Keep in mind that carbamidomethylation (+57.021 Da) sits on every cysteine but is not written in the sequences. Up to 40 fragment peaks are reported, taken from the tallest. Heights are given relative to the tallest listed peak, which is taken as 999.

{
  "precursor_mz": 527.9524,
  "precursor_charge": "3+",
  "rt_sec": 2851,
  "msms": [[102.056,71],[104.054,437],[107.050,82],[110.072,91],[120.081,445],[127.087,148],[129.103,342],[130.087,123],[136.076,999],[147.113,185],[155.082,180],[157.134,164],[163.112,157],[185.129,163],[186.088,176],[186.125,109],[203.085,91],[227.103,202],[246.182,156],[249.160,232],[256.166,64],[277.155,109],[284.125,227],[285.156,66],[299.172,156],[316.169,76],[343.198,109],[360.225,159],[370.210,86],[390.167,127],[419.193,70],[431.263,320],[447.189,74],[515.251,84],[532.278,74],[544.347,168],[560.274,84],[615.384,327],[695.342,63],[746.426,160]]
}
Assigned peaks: 147.113 y1+ | 246.182 y2+ | 360.225 y3+ | 431.263 y4+ | 544.347 y5+ | 615.384 y6+ | 746.426 y7+ | 277.155 b2+ | 560.274 b5+ | 129.103 y1-H2O+ | 130.087 y1-NH3+ | 343.198 y3-NH3+ | 316.169 b3-H2O+ | 249.160 a2+ | 532.278 a5+ | 127.087 GP-CO internal | 155.082 GP internal | 157.134 AI-CO internal | 185.129 AI internal | 186.088 AN internal | 203.085 MA internal | 227.103 PE internal | 256.166 AIA internal | 284.125 GPE internal | 285.156 ANV internal | 299.172 IAN internal | 370.210 AIAN internal | 390.167 PEY internal | 447.189 GPEY internal | 102.056 immonium E | 104.054 immonium M | 136.076 immonium Y
Candidates, best first:
1) YLGPEYLMAIANVK (prob. 99%)
Modified residues: none
Molecular formula: C74H116N16O20S
Calculated mass: 1580.8273 Da
Precursor error: +5.1 ppm
Protein match: Transferrin (TF, F6PKE1)
Position in protein: 627-640
Precursor neutral mass: 1580.835 Da

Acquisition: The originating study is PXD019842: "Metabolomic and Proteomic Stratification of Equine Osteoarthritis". Sample origin: Equus caballus. The sample: material: synovial fluid; extract: native (no depletion). For digestion, trypsin was used. Mass spectrometer: Q Exactive.